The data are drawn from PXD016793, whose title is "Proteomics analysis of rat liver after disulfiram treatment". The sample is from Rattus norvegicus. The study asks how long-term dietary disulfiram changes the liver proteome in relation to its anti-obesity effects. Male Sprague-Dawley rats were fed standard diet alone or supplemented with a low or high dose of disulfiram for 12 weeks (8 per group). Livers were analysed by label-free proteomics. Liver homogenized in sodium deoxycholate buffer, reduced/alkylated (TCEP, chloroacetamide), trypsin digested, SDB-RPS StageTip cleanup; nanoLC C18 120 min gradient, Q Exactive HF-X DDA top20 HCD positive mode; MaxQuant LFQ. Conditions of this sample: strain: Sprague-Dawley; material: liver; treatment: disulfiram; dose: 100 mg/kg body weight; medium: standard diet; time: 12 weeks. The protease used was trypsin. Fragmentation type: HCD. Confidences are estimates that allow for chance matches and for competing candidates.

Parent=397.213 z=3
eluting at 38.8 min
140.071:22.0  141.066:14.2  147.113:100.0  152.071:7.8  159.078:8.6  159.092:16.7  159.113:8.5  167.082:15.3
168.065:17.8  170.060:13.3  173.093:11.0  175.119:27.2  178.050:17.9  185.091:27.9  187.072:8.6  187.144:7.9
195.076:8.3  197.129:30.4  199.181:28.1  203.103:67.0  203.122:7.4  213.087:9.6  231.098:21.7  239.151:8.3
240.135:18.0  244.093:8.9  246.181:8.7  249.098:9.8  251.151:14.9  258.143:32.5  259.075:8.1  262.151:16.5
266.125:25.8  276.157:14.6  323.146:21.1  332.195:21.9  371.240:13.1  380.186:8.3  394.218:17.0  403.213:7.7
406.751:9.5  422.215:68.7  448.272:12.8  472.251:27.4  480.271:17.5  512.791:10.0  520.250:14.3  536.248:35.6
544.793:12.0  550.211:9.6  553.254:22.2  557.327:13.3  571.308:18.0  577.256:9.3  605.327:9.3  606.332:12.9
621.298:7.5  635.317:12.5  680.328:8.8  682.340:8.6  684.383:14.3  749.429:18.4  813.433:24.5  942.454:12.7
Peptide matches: {"TEM[Oxidation]VRPALEK": "99%"}
Chemical formula: C50H88N14O17S; Bonds covered: 6 of 9; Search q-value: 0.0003; Neutral mass: 1188.617 Da
Fragment annotation: 147.113 = y1, 276.157 = y2, 557.327 = y5, 406.751 = y7 2+, 480.271 = y8 2+, 544.793 = y9 2+, 231.098 = b2, 258.143 = y2-H2O, 448.272 = y8-CH4SO 2+, 512.791 = y9-CH4SO 2+, 213.087 = b2-H2O, 203.103 = a2, 403.213 = internal M[Oxidation]VR